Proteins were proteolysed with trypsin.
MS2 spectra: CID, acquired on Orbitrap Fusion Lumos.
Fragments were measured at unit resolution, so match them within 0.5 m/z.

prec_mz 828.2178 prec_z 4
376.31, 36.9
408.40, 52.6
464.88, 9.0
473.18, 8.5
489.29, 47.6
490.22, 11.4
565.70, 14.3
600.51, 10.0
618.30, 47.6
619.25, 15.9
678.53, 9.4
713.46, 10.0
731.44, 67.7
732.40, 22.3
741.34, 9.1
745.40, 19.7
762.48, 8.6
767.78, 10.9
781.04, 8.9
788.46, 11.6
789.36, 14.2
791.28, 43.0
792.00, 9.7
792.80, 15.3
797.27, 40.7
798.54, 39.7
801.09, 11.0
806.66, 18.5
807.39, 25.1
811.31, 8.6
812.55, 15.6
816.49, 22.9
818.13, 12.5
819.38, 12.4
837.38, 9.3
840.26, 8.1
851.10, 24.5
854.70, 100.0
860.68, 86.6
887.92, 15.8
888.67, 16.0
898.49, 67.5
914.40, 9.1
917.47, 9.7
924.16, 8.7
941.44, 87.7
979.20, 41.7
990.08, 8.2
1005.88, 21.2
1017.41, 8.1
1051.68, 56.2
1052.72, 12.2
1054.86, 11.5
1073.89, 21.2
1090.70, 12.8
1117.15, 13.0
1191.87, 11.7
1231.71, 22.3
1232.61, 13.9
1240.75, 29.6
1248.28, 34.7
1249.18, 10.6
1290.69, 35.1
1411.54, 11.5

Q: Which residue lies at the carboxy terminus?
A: Lysine [K].

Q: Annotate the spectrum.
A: [(376.31, "y1 +K(tmt)"), (489.29, "y2 +L"), (618.30, "y3 +E"), (731.44, "y4 +L"), (917.47, "y6 +SV"), (1090.70, "y16²⁺"), (1191.87, "y18²⁺ +TT"), (1248.28, "y19²⁺ +L"), (990.08, "y21³⁺ +K(tmt)D"), (408.40, "b3²⁺ +(tmt)-IK(tmt)D"), (464.88, "b4²⁺ +L"), (887.92, "b11²⁺"), (1017.41, "b13²⁺ +EE"), (678.53, "b13³⁺"), (1073.89, "b14²⁺ +L"), (1117.15, "b15²⁺ +S"), (1240.75, "b17²⁺ +C(cam)S"), (1290.69, "b18²⁺ +V"), (860.68, "b18³⁺"), (898.49, "b19³⁺ +L"), (1411.54, "b20²⁺ +E"), (941.44, "b20³⁺"), (979.20, "b21³⁺ +L"), (713.46, "y4-H2O"), (812.55, "y5-H2O"), (1231.71, "b17-H2O²⁺"), (798.54, "b16³⁺ or b3-NH3"), (490.22, "y2 13C"), (619.25, "y3 13C"), (732.40, "y4 13C")]

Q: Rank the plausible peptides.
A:
  (tmt)-IK(tmt)DLTTPYIRDEELSC(cam)SVLELK(tmt) (confidence 0.99)

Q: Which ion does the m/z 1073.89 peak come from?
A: The ion at m/z 1073.89 is b14²⁺, corresponding to the first 14 residues (IKDLTTPYIRDEEL), charge 2+.

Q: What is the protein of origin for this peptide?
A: Serine protease inhibitor A3K (Serpina3k, P05545), residues 242 to 263.

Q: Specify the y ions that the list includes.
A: y1, y2, y3, y4, y6, y16, y18, y19 and y21.

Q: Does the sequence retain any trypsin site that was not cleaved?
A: Missed sites: 2, after K2 and R10.